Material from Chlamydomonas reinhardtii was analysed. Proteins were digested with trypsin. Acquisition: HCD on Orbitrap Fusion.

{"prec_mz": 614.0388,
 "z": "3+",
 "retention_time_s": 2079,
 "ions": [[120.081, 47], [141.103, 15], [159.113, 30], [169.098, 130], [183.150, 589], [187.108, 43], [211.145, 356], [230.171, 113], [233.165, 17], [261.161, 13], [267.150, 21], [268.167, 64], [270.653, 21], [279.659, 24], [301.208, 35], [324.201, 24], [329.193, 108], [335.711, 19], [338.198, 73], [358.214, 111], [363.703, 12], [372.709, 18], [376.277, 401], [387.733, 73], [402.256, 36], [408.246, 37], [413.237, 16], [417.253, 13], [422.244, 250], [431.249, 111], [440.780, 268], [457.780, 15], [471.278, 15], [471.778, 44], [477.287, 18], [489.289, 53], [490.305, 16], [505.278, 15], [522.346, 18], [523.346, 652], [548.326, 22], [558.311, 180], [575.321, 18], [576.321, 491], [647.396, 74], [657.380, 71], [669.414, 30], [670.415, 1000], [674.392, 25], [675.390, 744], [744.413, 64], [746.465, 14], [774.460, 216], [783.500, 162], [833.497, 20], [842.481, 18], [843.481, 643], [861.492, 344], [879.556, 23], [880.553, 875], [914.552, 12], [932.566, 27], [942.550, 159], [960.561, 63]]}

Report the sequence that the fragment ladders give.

The precursor at m/z 614.0388 with charge 3+ has a neutral mass of 1839.095 Da.

Reading the y ions from the C-terminus, with water plus a proton (19.018) as the start:
y1 376.277: +357.259 = K(+229.16)
y2 523.346: +147.069 = F
y3 670.415: +147.069 = F
y4 783.500: +113.085 = L/I
y5 880.553: +97.053 = P
Gap from the last y ion to MH+: 959.55 = a gap that this step does not resolve

The b ladder begins at 1.007 (a proton) and is read from the N-terminus:
b1 301.208: +300.201 = A with the terminal +229.16
b2 402.256: +101.048 = T
b3 489.289: +87.033 = S
b4 576.321: +87.032 = S
b5 675.390: +99.069 = V
b6 774.460: +99.070 = V
b7 861.492: +87.032 = S
b8 960.561: +99.069 = V

Matched peptide: [+229.1629]-ATSSVVSVPIFFK[+229.1629]. Calculated mass: 1839.091 Da. The steps do not tell L from I, so the letters chosen there are not shown by the ladders.

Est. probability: 0.99
Matched peaks: y1 +K[+229.1629] 376.28 | y2 +F 523.35 | y3 +F 670.42 | y3^2+ 335.71 | y4 +I 783.50 | y5 +P 880.55 | y5^2+ 440.78 | b1 +[+229.1629]-A 301.21 | b2 +T 402.26 | b3 +S 489.29 | b4 +S 576.32 | b5 +V 675.39 | b6 +V 774.46 | b7 +S 861.49 | b8 +V 960.56 | b3-H2O 471.28 | b4-H2O 558.31 | b5-H2O 657.38 | b7-H2O 843.48 | b8-H2O 942.55 | a4 548.33 | a5 647.40 | a6 746.47 | a7 833.50 | a8 932.57 | int SV-CO 159.11 | int SV-H2O 169.10 | int PI-CO 183.15 | int SV 187.11 | int PI 211.15 | int IF-CO 233.17 | int IF 261.16 | int PIF 358.21 | immonium F 120.08 | whole tag 230.17